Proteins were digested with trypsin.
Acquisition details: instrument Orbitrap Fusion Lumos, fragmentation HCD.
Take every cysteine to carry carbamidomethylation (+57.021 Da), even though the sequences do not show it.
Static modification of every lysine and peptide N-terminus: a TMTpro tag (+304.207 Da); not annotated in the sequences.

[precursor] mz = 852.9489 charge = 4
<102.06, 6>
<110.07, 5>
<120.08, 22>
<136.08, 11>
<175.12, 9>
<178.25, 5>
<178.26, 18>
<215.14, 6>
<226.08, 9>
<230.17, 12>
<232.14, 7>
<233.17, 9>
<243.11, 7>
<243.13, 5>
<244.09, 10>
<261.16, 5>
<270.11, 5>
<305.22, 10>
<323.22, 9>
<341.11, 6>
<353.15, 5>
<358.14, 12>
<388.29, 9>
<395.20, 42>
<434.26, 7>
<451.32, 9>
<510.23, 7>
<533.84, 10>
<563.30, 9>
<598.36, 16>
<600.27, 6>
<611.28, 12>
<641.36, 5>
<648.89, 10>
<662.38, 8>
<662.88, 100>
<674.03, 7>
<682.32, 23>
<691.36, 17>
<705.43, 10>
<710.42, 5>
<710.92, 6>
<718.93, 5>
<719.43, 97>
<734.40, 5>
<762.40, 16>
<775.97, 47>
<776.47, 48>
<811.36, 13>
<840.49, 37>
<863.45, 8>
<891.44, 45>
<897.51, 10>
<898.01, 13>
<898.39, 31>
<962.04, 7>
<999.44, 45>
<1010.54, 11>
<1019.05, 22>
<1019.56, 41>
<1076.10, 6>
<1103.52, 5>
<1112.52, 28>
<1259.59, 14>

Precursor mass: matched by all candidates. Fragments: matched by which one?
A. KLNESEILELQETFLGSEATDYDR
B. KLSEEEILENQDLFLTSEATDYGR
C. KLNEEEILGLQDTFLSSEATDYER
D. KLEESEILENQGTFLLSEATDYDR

Best fit: B
b and y ions matched in the spectrum: 1 for A, 19 for B, 1 for C and 7 for D.

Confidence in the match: near certain
Explained peaks:
102.06 → imm(E)
120.08 → imm(F)
136.08 → imm(Y)
175.12 → y1+
215.14 → internal LT
226.08 → internal EN-H2O
232.14 → y2+
233.17 → internal LF-CO
243.11 → internal NQ
243.13 → internal EI
244.09 → internal EN
261.16 → internal LF
305.22 → whole tag
358.14 → internal NQD
395.20 → y3+
510.23 → y4+
533.84 → b4++
598.36 → b5++
611.28 → y5+
662.88 → b6++
682.32 → y6+
710.42 → b7-H2O++
710.92 → b7-H2O++ 13C
719.43 → b7++
775.97 → b8++
776.47 → b8++ 13C
811.36 → y7+
840.49 → b9++
897.51 → b10++
898.01 → b10++ 13C
898.39 → y8+
999.44 → y9+
1010.54 → b12-NH3++
1019.05 → b12++
1019.56 → b12++ 13C
1112.52 → y10+
1259.59 → y11+